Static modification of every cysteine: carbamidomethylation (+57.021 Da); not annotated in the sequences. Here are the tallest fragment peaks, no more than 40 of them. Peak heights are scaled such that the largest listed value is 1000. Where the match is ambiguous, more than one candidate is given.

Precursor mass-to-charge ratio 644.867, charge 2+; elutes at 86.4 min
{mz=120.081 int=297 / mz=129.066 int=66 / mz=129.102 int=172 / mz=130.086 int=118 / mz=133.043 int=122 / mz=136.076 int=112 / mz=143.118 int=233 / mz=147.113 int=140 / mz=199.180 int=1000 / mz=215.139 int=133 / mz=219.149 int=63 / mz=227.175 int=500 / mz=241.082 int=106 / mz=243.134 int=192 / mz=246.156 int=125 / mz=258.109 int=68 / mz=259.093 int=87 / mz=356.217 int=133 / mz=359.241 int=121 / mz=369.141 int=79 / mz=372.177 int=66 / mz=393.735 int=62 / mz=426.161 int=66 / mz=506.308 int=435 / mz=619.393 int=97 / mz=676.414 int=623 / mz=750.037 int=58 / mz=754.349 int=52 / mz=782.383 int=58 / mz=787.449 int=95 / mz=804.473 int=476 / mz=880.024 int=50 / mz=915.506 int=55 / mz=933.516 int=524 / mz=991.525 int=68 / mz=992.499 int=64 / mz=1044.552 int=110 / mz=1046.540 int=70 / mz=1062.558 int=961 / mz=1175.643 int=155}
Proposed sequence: LLEEQGIFLRA
ID confidence: firm, 99%
Modified residues: none; Matched intensity: 79%; Backbone bonds with an ion: 9 of 10; Order taken from the database: R10-A11
What each peak is: {"246.16": "y2", "359.24": "y3", "506.31": "y4", "619.39": "y5", "676.41": "y6", "804.47": "y7", "933.52": "y8", "1062.56": "y9", "1175.64": "y10", "227.18": "b2", "356.22": "b3", "787.45": "y7-NH3", "915.51": "y8-H2O", "1044.55": "y9-H2O", "199.18": "a2", "215.14": "int. LE-CO", "241.08": "int. EE-H2O", "243.13": "int. LE", "258.11": "int. EQ", "259.09": "int. EE", "372.18": "int. LEE", "120.08": "imm(F)"}

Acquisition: The protease here was trypsin. Tandem mass spectra were obtained on Orbitrap Exploris 480 by means of HCD fragmentation.